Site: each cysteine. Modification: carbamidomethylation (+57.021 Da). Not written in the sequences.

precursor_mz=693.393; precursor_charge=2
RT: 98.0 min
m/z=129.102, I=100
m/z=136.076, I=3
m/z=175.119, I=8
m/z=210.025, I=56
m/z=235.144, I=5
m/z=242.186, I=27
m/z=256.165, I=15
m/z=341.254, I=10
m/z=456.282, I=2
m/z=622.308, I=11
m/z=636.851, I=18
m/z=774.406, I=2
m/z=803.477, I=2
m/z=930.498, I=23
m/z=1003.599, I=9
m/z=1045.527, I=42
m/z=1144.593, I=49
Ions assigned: y1 +R 175.119, y7 774.406, y9 +GV 930.498, y10 +N[Deamidated] 1045.527, y11 +V 1144.593, y12^2 +K 636.851, b2 +IK 242.186, b3 +V 341.254, b4 +N[Deamidated] 456.282
Sequences that fit:
1. IKVN[Deamidated]GVEATLGQR (0.99)
Elemental formula: C59H104N18O20
Share of listed intensity explained: 47%
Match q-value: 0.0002
Protein match: Pseudouridine synthase (rluB, A0A140FWP7)
Neutral mass: 1384.771 Da
Order not fixed by the main ion series: G5-V6, E7-Q12

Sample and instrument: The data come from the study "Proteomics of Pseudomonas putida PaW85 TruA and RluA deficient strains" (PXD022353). The specimen is from Pseudomonas putida KT2440. Sample conditions: strain: PaW85 (KT2440 isogenic); material: whole cells; genotype: wild type; medium: M9 glucose + casamino acids; time: mid-log phase. Proteolysis: trypsin. Tandem mass spectra were obtained on LTQ Orbitrap XL.